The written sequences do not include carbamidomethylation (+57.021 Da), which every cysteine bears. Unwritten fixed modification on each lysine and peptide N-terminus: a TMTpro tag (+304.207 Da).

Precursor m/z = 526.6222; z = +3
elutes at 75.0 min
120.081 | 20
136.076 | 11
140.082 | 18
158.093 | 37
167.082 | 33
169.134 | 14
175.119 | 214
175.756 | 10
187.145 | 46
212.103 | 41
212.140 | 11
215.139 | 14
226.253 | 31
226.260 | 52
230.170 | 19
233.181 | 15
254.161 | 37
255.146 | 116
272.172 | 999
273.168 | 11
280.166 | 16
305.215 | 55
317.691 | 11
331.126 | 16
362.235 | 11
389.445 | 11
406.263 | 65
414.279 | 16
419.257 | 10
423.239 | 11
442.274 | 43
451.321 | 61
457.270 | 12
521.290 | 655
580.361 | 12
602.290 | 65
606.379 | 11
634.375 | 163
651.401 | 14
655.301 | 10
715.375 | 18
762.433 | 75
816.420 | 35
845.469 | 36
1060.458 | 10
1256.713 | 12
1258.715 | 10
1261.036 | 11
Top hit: TDLQTITNDPR
Confidence in the match: 99%
Precursor error: +4.2 ppm
Backbone bonds with an ion: 8 of 10
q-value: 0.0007
Measured neutral mass: 1576.845 Da
Residues the ladder does not order: T7-D9
Assigned peaks: {"y1": 175.119, "y2": 272.172, "y5": 602.290, "y6": 715.375, "y7": 816.420, "b1": 406.263, "b2": 521.290, "b3": 634.375, "b4": 762.433, "y1-NH3": 158.093, "y2-H2O": 254.161, "y2-NH3": 255.146, "b5-H2O": 845.469, "a3": 606.379, "int. TI-CO": 187.145, "int. TI": 215.139, "int. TND": 331.126, "intact tag": 305.215}

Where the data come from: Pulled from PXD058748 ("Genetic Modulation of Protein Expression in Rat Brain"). Sample origin: Rattus norvegicus. Conditions of this sample: material: whole brain. Digest: trypsin. Spectra were recorded on Orbitrap Fusion using HCD fragmentation.